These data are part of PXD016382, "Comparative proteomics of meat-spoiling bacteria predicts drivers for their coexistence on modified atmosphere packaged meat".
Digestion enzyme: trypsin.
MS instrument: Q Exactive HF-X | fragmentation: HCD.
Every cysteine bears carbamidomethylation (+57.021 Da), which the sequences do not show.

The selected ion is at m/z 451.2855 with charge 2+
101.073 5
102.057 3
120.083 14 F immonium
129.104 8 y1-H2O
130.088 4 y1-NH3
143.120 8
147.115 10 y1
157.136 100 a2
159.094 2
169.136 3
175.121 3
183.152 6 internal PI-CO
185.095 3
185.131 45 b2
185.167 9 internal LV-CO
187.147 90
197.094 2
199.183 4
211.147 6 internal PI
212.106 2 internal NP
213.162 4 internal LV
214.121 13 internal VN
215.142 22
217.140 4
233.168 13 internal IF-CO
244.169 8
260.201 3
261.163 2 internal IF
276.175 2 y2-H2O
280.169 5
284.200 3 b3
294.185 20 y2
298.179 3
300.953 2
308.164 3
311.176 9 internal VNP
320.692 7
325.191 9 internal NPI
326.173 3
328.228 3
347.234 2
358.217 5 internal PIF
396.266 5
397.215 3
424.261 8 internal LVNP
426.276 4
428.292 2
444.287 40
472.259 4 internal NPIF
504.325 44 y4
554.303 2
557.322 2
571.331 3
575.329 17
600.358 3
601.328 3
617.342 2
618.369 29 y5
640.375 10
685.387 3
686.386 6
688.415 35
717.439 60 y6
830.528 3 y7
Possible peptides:
1. ALVNPIFK (99%)
Calculated mass: 900.5433 Da; Cleavages seen: 6 of 7; Protein: Helicase-exonuclease AddAB subunit AddB (addB, A0AAW9K0A0); Location: 371-378; Protein's organism: Carnobacterium maltaromaticum; Measured neutral mass: 900.556 Da; Residues whose order the peaks leave open: P5-I6